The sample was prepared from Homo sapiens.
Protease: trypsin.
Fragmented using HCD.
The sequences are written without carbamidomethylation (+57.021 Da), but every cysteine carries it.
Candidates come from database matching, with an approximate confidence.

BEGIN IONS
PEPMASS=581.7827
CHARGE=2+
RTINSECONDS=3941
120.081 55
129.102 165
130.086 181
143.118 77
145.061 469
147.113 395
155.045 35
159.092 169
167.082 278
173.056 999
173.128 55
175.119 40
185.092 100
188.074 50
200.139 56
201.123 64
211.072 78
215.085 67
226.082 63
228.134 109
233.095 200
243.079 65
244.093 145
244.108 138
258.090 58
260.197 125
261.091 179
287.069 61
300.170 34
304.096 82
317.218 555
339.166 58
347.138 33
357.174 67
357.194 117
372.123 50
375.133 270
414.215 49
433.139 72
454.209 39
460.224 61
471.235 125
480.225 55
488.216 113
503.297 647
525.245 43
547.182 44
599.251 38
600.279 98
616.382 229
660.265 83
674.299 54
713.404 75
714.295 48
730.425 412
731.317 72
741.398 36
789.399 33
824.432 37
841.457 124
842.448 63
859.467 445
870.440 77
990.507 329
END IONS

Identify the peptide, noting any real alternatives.
[Carbamyl]-EMENLWGIK
Assignment confidence: 0.99

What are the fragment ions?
{"147.113": "y1+", "260.197": "y2+", "317.218": "y3+", "503.297": "y4+", "616.382": "y5+", "730.425": "y6+", "859.467": "y7+", "990.507": "y8+", "173.056": "b1+", "304.096": "b2+", "433.139": "b3+", "547.182": "b4+", "660.265": "b5+", "129.102": "y1-H2O+", "130.086": "y1-NH3+", "713.404": "y6-NH3+", "841.457": "y7-H2O+", "842.448": "y7-NH3+", "145.061": "a1+", "200.139": "NL-CO internal", "226.082": "EN-H2O internal", "228.134": "NL internal", "233.095": "ME-CO internal", "243.079": "ME-H2O internal", "244.093": "EN internal", "244.108": "WG internal", "261.091": "ME internal", "300.170": "LW internal", "339.166": "ENL-H2O internal", "357.174": "ENL internal", "357.194": "LWG internal", "375.133": "MEN internal", "414.215": "NLW internal", "471.235": "NLWG internal", "488.216": "MENL internal", "159.092": "immonium W"}